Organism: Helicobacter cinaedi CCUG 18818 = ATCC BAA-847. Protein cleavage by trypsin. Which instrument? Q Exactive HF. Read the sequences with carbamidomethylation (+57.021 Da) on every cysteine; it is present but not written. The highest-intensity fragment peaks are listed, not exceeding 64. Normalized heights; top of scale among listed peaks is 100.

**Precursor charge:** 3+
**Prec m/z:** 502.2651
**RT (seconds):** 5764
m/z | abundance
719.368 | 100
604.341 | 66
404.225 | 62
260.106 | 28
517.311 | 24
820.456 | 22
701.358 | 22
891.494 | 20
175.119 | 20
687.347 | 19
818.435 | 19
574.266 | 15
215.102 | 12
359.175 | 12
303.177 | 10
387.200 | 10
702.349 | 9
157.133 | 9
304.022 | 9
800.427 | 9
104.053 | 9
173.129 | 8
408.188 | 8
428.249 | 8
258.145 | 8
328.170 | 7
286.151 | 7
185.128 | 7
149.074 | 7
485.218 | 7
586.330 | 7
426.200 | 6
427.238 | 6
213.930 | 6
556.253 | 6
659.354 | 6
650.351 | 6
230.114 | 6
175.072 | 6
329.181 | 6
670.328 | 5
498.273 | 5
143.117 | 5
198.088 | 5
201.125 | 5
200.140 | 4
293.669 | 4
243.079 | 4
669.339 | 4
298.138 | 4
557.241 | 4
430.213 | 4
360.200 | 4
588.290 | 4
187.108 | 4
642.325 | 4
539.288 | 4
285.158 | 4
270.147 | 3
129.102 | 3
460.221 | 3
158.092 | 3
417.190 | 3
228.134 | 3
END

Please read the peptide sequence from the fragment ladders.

With a charge of 3+, the precursor at m/z 502.2651 amounts to 1503.773 Da as a neutral molecule.

In the y series, reading runs from the C-terminus and begins at water plus a proton (19.018):
y1 175.119: +156.101 = R
y2 303.177: +128.058 = Q
y3 404.225: +101.048 = T
y4 517.311: +113.086 = L/I
y5 604.341: +87.030 = S
y6 719.368: +115.027 = D
y7 818.435: +99.067 = V
Subtract the last y ion from the whole peptide (MH+): 686.35 = unidentified residues

b series | from N-terminus | start H+ (1.007):
b2 260.106: +259.099 = a gap consistent with C(+57.02) + V, or M + Q
b3 359.175: +99.069 = V
b4 430.213: +71.038 = A
b6 574.266: +144.053 = a gap consistent with G + S
b7 687.347: +113.081 = L/I

Combined: (259.099 Da)VA(144.053 Da)LVDSLTQR. These steps give only the mass of each gap. Mass does not tell L from I, so L stands for either.

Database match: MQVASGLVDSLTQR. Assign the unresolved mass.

259.099: MQ, 259.099 by calculation
144.053: SG, 144.053 by calculation
Calculated mass 1503.772 Da; observed 1503.773 Da.

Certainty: 0.99
Fragment assignments:
104.053	Imm-M
158.092	y1-17
173.129	internal SL-28
175.119	y1
187.108	internal VD-28
200.140	internal QV-28
201.125	internal SL
215.102	internal VD
228.134	internal QV
230.114	internal TQ
243.079	b2-17
258.145	internal VAS
260.106	b2
286.151	y2-17
293.669	y5-18(2+)
303.177	y2
329.181	internal ASGL
359.175	b3
387.200	y3-17
404.225	y3
430.213	b4
517.311	y4
556.253	b6-18
557.241	b6-17
574.266	b6
586.330	y5-18
604.341	y5
659.354	a7
669.339	b7-18
670.328	b7-17
687.347	b7
701.358	y6-18
719.368	y6
800.427	y7-18
818.435	y7